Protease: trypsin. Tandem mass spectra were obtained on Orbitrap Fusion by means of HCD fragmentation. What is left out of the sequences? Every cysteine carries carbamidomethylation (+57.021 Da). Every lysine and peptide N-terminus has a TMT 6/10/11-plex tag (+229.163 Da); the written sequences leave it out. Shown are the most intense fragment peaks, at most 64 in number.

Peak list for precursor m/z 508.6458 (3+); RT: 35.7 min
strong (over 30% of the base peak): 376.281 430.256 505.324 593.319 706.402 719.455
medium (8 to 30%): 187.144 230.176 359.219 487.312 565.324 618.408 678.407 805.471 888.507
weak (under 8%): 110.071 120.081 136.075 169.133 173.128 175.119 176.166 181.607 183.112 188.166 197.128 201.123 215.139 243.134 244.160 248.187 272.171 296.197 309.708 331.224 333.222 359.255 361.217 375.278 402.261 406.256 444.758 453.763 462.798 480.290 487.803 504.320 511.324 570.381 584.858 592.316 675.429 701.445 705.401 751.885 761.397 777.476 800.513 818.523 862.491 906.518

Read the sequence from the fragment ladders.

A neutral mass of 1522.916 Da follows from the precursor at m/z 508.6458 with charge 3+.

Reading the y ions from the C-terminus, with water plus a proton (19.018) as the start:
y1 376.281: +357.263 = K(+229.16)
y2 505.324: +129.043 = E
y3 618.408: +113.084 = L/I
y4 719.455: +101.047 = T
y5 818.523: +99.068 = V
Difference between MH+ and the last y ion: 705.40 = an open gap

b series | from N-terminus | start H+ (1.007):
b1 359.219: +358.212 = E with the terminal +229.16
b2 430.256: +71.037 = A
b3 593.319: +163.063 = Y
b4 706.402: +113.083 = L/I
b5 805.471: +99.069 = V
b6 906.518: +101.047 = T
Taking water and the last b ion from MH+ leaves 599.39 = an open gap

With a calculated mass of 1522.901 Da, EAYIVTIEK is the matched peptide. The steps do not tell L from I, so the letters chosen there are not shown by the ladders.

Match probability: 99%
Fragment ions: [(376.281, "y1"), (505.324, "y2"), (618.408, "y3"), (309.708, "y3++"), (719.455, "y4"), (818.523, "y5"), (359.219, "b1"), (430.256, "b2"), (593.319, "b3"), (706.402, "b4"), (805.471, "b5"), (906.518, "b6"), (359.255, "y1-NH3"), (487.312, "y2-H2O"), (244.160, "y2-H2O++"), (701.445, "y4-H2O"), (800.513, "y5-H2O"), (888.507, "b6-H2O"), (331.224, "a1"), (402.261, "a2"), (565.324, "a3"), (678.407, "a4"), (777.476, "a5"), (173.128, "int(VT-CO)"), (183.112, "int(VT-H2O)"), (187.144, "int(TI-CO)"), (197.128, "int(TI-H2O)"), (201.123, "int(VT)"), (215.139, "int(TI)"), (243.134, "int(IE)"), (136.075, "imm. Y")]